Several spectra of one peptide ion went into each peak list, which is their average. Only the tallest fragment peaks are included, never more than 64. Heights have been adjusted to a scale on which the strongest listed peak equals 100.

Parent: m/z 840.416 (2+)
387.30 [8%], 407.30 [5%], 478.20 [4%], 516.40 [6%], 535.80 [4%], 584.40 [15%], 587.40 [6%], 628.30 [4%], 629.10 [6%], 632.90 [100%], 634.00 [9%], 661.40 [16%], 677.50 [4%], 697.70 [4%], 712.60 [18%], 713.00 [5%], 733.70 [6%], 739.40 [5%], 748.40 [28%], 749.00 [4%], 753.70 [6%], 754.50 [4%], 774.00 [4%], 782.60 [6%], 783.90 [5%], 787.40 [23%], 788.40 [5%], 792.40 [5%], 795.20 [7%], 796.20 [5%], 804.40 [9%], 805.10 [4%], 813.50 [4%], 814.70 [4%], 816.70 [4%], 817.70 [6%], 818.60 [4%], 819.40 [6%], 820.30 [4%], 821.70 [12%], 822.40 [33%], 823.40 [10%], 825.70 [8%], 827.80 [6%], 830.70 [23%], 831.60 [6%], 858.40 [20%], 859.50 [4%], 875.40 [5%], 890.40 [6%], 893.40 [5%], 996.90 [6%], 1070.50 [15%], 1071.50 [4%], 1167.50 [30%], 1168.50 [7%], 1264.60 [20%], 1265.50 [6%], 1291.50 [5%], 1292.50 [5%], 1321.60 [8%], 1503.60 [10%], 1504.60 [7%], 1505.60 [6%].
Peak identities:
- y3+ +LVR, 387.30
- y4+ +E, 516.40
- y5+ +A, 587.40
- y7+ +PC, 787.40
- y8+ +A, 858.40
- y10+ +PD, 1070.50
- y10++, 535.80
- y11+ +P, 1167.50
- y11++, 584.40
- y12+ +P, 1264.60
- y12++, 632.90
- y13+ +G, 1321.60
- y13++, 661.40
- y14++ +C, 713.00
- y15++ +A, 748.40
- y16++ +A, 783.90
- b9+, 822.40
- b10+ +A, 893.40
- b9-H2O+, 804.40
- b10-H2O+, 875.40
- y7+ M+1, 788.40
- b9+ M+1, 823.40
- y8+ M+1, 859.50
- y10+ M+1, 1071.50
- y11+ M+1, 1168.50
Peptide: LAACGPPPDAPCAELVR
Assignment confidence: confident, 99%
Alternatives: none close
PTMs: none | Bond coverage: 12 of 16 | Organism: Rattus norvegicus | Order taken from the database: P8-D9, P11-C12, L15-R17

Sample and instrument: The sample derives from Rattus norvegicus. Ion dissociation was performed by CID. The fragment scans are low resolution (about ±0.5 m/z).